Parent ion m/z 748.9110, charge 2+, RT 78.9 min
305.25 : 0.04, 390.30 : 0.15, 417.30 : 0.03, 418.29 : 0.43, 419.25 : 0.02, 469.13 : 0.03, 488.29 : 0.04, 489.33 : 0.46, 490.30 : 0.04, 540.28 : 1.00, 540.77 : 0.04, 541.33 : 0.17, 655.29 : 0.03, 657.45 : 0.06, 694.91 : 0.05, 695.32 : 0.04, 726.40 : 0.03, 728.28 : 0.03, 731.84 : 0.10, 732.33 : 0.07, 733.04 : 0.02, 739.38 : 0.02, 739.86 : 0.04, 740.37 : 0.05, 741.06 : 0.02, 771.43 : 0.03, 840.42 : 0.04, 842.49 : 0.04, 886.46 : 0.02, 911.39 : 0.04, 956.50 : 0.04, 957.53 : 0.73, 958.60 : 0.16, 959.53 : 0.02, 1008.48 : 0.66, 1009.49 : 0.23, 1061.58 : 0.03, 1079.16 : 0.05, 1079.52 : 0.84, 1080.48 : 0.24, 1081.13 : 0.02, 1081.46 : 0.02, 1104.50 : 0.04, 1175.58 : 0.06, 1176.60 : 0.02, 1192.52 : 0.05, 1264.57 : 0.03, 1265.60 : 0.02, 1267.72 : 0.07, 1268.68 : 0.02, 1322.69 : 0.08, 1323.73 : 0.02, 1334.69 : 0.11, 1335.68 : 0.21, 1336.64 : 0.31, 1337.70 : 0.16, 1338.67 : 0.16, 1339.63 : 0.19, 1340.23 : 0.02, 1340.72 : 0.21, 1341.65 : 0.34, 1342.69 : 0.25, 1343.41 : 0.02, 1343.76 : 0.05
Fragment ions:
ion	m/z
y4	540.28
y5 +D	655.29
y6 +A	726.40
y7 +N	840.42
y8 +A	911.39
y9 +P	1008.48
y10 +A	1079.52
b1 +[+304.2071]-I	418.29
b2 +A	489.33
b4 +PA	657.45
b5 +N	771.43
b6 +A	842.49
b7 +D	957.53
b8 +F	1104.50
b9 +A	1175.58
b10 +F	1322.69
y2-NH3	305.25
y10-H2O	1061.58
a1	390.30
parent-H2O++	739.86
b1 isotope	419.25
b2 isotope	490.30
b7 isotope	958.60
y9 isotope	1009.49
y10 isotope	1080.48
b9 isotope	1176.60
b10 isotope	1323.73
Top candidate: [+304.2071]-IAPANADFAFR, 0.99
Theoretical neutral mass: 1495.8108 Da
Bond coverage: 10 of 10
Neutral mass: 1495.807 Da

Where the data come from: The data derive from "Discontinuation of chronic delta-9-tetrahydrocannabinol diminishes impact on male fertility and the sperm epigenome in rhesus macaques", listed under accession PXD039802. The sample analysed here came from Macaca mulatta. Conditions of this sample: run type: fraction series; material: seminal fluid; mixed conditions: pre-THC, moderate THC, heavy THC and post-discontinuation samples plus pooled reference. Protease used: trypsin. The spectra were recorded on Orbitrap Fusion. Fragment m/z values are accurate only to about 0.5.